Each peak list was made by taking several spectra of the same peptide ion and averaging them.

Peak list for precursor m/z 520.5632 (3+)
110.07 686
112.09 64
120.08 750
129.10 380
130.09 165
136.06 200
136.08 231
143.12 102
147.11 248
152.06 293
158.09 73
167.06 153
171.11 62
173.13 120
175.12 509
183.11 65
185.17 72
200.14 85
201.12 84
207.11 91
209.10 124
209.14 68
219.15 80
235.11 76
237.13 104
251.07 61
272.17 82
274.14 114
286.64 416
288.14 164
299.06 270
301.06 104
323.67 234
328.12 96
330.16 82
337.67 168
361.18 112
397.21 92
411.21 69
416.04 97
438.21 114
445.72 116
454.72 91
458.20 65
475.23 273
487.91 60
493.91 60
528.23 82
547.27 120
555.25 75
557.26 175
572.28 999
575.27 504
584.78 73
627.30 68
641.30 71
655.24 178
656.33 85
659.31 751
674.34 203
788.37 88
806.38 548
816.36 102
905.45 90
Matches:
* GGSHVH(+79.97)VFSPNGER (prob. 0.99)
Chemical formula: C63H95N22O23P
Order taken from the database: G1-V5, G12-E13
Peak labels: Imm-H = 110.07, Imm-R-NH3 = 112.09, Imm-F = 120.08, y1-NH3+ = 158.09, y1+ = 175.12, int FS-CO = 207.11, int HV-CO = 209.14, int FS = 235.11, int HV = 237.13, y5++ = 286.64, b6++ = 328.12, y6++ = 330.16, y3+ = 361.18, b5+ = 438.21, y4-NH3+ = 458.20, y4+ = 475.23, prec-H3PO4+++ = 487.91, y5-NH3+ = 555.25, y5+ = 572.28, y6-H2O+ = 641.30, b6+ = 655.24, y6+ = 659.31, y7-H2O+ = 788.37, y7+ = 806.38, y8+ = 905.45

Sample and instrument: The sample is from Escherichia coli. Precursors were fragmented using HCD.